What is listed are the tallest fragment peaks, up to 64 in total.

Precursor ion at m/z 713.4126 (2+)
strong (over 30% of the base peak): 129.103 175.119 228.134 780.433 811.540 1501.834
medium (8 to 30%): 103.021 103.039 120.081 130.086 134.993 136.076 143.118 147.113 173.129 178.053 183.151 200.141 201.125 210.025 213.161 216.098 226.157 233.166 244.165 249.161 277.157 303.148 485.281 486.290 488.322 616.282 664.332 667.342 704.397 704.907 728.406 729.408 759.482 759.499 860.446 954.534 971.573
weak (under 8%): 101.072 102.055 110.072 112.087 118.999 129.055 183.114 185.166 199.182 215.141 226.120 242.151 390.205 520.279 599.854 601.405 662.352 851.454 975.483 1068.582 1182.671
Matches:
#1 LNINPDTITIRR: 90%
PTMs: none
Calculated mass: 1424.8100 Da
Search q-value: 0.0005
Source protein: C-1-tetrahydrofolate synthase, mitochondrial (MIS1, P09440)
Precursor neutral mass: 1424.811 Da
Order not shown by the fragments: L1-N2, I3-N4, P5-D6, T7-R11
Peaks accounted for:
112.087	immonium R-NH3
175.119	y1
200.141	a2
228.134	b2
486.290	y8++
599.854	y10++
667.342	b6
704.397	precursor-H2O++
704.907	precursor-NH3++
759.482	y6
954.534	y8-NH3
971.573	y8
1068.582	y9-NH3

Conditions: Species in the dataset: Chlamydomonas reinhardtii and Saccharomyces cerevisiae. Conditions of this sample: material: cell lysate; medium: full medium with 2% glucose; extract: GFP-Trap co-immunoprecipitation, on-bead tryptic digest. The digesting enzyme was trypsin. Instrument: Q Exactive HF. Processing: isotope clusters collapsed and converted to charge 1; other peaks left as measured.